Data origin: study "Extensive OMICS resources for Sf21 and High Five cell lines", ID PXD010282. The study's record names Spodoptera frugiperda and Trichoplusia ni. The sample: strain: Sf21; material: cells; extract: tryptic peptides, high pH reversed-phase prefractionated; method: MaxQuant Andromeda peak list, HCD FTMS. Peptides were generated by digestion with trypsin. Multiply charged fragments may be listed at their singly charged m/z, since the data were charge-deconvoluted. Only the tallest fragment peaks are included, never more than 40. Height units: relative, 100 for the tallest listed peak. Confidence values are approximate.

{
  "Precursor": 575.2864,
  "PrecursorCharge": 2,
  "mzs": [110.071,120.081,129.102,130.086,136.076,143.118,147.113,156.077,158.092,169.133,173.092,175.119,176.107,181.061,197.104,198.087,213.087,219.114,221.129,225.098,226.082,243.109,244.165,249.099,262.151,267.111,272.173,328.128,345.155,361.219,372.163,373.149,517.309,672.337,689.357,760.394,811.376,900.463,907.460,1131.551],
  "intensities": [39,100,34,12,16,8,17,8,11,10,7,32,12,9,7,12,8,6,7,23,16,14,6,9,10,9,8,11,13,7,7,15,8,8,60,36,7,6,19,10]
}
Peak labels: y1 (175.119), y2 (262.151), y3 (361.219), y5 (517.309), y7 (689.357), y8 (760.394), y9 (907.460), b2 (243.109), y1-17 (158.092), y7-17 (672.337), b2-18 (225.098), b2-17 (226.082), b3-18 (372.163), b3-17 (373.149), internal FA (219.114), immonium F (120.081)
Leading candidate: QNFAN(deam)GGVVSR (90%)
Molecular formula: C48H76N16O17
Calculated monoisotopic mass: 1148.5574 Da
Mass error: +0.7 ppm
Share of listed intensity explained: 57%
Cleavages seen: 7 of 10
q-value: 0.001
Neutral mass: 1148.558 Da
Order not fixed by the main ion series: Q1-N2, N5-G6, G7-V8